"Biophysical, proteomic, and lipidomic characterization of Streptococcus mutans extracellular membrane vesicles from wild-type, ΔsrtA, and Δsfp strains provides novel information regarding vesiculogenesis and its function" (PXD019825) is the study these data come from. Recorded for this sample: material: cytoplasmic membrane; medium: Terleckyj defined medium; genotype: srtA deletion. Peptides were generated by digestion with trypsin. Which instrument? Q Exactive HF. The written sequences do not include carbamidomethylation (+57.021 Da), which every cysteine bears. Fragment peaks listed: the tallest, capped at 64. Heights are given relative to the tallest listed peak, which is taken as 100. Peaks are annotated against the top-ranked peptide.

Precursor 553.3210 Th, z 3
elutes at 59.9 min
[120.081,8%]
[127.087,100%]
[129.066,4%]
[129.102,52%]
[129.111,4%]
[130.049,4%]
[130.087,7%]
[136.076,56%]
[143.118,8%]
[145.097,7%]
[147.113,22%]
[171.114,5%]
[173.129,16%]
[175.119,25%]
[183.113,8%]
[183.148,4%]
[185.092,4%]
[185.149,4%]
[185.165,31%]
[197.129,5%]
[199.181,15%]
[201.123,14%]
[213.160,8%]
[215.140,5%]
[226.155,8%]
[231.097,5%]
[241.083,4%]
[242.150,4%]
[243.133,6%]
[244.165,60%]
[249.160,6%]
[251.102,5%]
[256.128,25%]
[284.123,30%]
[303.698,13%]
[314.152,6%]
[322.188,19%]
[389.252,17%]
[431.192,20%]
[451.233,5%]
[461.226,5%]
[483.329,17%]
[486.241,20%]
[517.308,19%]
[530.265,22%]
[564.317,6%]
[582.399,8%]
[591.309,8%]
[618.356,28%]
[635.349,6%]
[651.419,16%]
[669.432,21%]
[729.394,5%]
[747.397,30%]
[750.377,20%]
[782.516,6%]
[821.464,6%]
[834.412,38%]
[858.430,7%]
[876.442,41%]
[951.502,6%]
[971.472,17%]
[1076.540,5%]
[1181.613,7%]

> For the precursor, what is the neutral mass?
With 1.00728 as the proton mass, (m/z − 1.00728) × 3 = 1656.941 Da.

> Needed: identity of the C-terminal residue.
Arginine (R)

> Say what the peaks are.
y1 +R at 175.12 | y3 +TL at 389.25 | y4 +Q at 517.31 | y5 +T at 618.36 | y6 +E at 747.40 | y7 +E at 876.44 | y9 +SI at 1076.54 | b5 at 483.33 | b6 +V at 582.40 | b7 +S at 669.43 | b8 +I at 782.52 | b12²⁺ at 635.35 | y6-H2O at 729.39 | y7-H2O at 858.43 | y9-NH3²⁺ at 530.27 | b7-H2O at 651.42 | internal IGA at 242.15

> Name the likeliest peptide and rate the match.
1. KIGALVSIEETQTLR, 99%

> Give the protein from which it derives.
Diadenylate cyclase (cdaA, A0AAX1K476), residues 137 to 151.

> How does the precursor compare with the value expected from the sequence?
From the calculated m/z, 553.3210, an error of +0.1 ppm follows.